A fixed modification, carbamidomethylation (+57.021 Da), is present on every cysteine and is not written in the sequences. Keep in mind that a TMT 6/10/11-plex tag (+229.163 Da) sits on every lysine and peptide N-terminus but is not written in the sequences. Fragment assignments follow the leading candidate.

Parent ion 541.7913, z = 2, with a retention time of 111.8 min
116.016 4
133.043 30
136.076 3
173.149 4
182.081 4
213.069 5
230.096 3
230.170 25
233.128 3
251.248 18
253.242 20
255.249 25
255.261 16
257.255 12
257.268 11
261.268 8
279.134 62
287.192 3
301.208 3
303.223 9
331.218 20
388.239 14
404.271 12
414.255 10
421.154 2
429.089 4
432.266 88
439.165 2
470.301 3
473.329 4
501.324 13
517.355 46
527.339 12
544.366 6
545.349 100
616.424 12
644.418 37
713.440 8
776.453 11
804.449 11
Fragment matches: 182.081 [y(1) +Y] | 279.134 [y(2) +P] | 439.165 [y(3) +C] | 331.218 [b(1) +T] | 432.266 [b(2) +T] | 545.349 [b(3) +I] | 644.418 [b(4) +V] | 804.449 [b(5) +C] | 421.154 [y(3)-H2O] | 414.255 [b(2)-H2O] | 527.339 [b(3)-H2O] | 303.223 [a(1)] | 404.271 [a(2)] | 517.355 [a(3)] | 616.424 [a(4)] | 776.453 [a(5)] | 133.043 [immonium C(cam)] | 136.076 [immonium Y] | 230.170 [cleaved tag]
Proposed peptide: TTIVCPY (fairly high)
Modified residues: only the fixed ones
Monoisotopic mass: 1081.5681 Da
Precursor mass error: -0.0 ppm
Share of listed intensity explained: 73%
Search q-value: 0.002
Precursor neutral mass: 1081.568 Da
Stretches of unproven order: none

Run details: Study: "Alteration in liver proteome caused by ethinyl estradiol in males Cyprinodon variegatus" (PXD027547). Sample species: Cyprinodon variegatus. Digestion protease: trypsin. Tandem mass spectra were obtained on LTQ Orbitrap Elite.